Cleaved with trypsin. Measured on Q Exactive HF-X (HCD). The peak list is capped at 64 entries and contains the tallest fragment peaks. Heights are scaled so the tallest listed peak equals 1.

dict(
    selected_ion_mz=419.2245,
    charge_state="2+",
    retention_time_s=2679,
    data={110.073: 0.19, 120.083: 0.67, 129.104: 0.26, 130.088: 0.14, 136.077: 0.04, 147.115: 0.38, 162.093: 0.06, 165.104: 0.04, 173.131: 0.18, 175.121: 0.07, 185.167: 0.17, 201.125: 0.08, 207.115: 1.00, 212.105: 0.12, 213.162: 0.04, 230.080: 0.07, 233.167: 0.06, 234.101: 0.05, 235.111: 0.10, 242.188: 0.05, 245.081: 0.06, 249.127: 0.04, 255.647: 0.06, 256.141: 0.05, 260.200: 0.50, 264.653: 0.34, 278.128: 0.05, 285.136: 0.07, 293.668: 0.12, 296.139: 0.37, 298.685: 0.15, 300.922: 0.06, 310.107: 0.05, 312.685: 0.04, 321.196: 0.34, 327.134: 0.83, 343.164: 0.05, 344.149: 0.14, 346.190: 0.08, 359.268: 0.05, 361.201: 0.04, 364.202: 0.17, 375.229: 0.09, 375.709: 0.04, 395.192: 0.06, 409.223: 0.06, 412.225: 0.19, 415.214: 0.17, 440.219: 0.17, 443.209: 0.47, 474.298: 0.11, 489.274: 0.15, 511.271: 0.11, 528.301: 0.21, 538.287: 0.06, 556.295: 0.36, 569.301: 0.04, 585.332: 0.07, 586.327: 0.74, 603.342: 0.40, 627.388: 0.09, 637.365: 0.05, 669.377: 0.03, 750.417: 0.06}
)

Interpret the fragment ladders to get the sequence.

The precursor ion at m/z 419.2245 carries charge 2+, so its neutral mass is 836.434 Da.

Beginning at water plus a proton (19.018), read the y ions from the C-terminus:
y1 147.115: +128.097 = K
y2 260.200: +113.085 = L/I
y3 359.268: +99.068 = V
y4 474.298: +115.030 = D
y5 603.342: +129.044 = E
y6 750.417: +147.075 = F
Delta (MH+ - last y): 87.02 = S

Record: peptide SFEDVLK, matched; mass 836.428 Da, calculated. The steps do not tell L from I, so the letters chosen there are not shown by the ladders.

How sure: high, 99%
Identified fragments:
147.12 → y1
260.20 → y2
359.27 → y3
474.30 → y4
603.34 → y5
750.42 → y6
375.71 → y6(2+)
235.11 → b2
129.10 → y1-H2O
130.09 → y1-NH3
242.19 → y2-H2O
585.33 → y5-H2O
207.12 → a2
344.15 → int. EDV
120.08 → immonium F